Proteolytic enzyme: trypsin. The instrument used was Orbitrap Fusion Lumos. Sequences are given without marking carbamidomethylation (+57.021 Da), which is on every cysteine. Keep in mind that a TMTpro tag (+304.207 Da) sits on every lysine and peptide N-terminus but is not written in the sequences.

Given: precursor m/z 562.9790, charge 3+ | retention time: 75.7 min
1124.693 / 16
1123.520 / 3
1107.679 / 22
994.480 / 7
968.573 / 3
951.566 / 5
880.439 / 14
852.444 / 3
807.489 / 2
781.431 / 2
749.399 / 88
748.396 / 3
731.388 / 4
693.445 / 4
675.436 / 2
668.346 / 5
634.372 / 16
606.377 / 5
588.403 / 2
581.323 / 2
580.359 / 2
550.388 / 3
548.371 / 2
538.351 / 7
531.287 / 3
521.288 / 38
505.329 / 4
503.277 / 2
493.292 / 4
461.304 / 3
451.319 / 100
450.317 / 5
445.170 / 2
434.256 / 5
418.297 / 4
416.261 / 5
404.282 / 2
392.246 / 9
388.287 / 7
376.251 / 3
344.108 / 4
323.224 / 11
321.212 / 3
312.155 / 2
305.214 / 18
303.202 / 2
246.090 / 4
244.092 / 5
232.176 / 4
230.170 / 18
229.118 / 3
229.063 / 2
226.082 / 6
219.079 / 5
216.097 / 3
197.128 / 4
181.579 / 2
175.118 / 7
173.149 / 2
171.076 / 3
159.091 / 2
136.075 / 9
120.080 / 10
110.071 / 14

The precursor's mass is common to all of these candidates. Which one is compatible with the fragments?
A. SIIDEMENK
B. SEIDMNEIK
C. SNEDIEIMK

Best fit: B

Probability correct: 99%
Ion assignments:
451.319  y1
693.445  y3
807.489  y4
392.246  b1
521.288  b2
634.372  b3
749.399  b4
880.439  b5
994.480  b6
1123.520  b7
675.436  y3-H2O
503.277  b2-H2O
731.388  b4-H2O
493.292  a2
606.377  a3
852.444  a5
216.097  int NE-CO
226.082  int NE-H2O
229.118  int ID
244.092  int NE
246.090  int MN
305.214  tag ion